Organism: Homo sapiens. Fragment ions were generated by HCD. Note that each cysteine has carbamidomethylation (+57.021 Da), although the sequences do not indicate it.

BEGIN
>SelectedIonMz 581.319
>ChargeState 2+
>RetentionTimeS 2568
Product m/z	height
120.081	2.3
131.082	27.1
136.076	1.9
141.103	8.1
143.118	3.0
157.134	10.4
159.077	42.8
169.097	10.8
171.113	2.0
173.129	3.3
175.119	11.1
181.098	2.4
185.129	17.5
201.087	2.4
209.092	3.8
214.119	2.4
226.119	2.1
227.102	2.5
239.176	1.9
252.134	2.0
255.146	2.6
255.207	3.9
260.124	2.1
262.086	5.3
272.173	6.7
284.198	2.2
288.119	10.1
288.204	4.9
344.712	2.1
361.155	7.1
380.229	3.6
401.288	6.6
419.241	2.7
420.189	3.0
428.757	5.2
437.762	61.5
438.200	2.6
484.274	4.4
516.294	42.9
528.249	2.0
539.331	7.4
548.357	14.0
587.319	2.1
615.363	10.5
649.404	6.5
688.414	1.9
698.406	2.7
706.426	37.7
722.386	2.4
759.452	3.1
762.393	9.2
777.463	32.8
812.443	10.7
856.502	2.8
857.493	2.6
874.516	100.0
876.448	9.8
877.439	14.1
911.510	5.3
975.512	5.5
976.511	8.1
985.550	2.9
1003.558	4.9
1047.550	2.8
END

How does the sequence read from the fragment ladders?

The precursor appears at m/z 581.319 with charge 2+; its neutral mass is 1160.623 Da.

y series read C-terminus first; origin at water plus a proton (19.018):
y1 175.119: +156.101 = R
y2 288.204: +113.085 = L/I
y3 401.288: +113.084 = L/I
y4 548.357: +147.069 = F
y5 649.404: +101.047 = T
y6 706.426: +57.022 = G
y7 777.463: +71.037 = A
y8 874.516: +97.053 = P
y9 1003.558: +129.042 = E
Difference between MH+ and the last y ion: 158.07 = a mass that would fit A + S, or G + T

Reading the b ions from the N-terminus, with a proton (1.007) as the start:
b2 159.077: +158.070 = a mass that would fit A + S, or G + T
b3 288.119: +129.042 = E

What the steps support is {158.070}EPAGTFLLR; they leave the rest open. Any L could be I.

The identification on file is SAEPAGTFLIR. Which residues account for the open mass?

The gap of 158.070 is SA, calculated 158.069.
Peptide mass: 1160.619 Da (calculated).

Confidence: 99%
Annotation:
120.081 Imm-F
131.082 a2
141.103 int(PA-CO)
159.077 b2
169.097 int(PA)
175.119 y1
201.087 int(AE)
209.092 int(EP-H2O)
226.119 int(PAG)
227.102 int(EP)
260.124 a3
288.119 b3
288.204 y2
344.712 y6-H2O(2+)
380.229 y7-H2O(2+)
401.288 y3
428.757 y8-H2O(2+)
437.762 y8(2+)
438.200 b5-H2O
548.357 y4
587.319 int(PAGTFL)
649.404 y5
688.414 y6-H2O
706.426 y6
759.452 y7-H2O
777.463 y7
856.502 y8-H2O
857.493 y8-NH3
874.516 y8
985.550 y9-H2O
1003.558 y9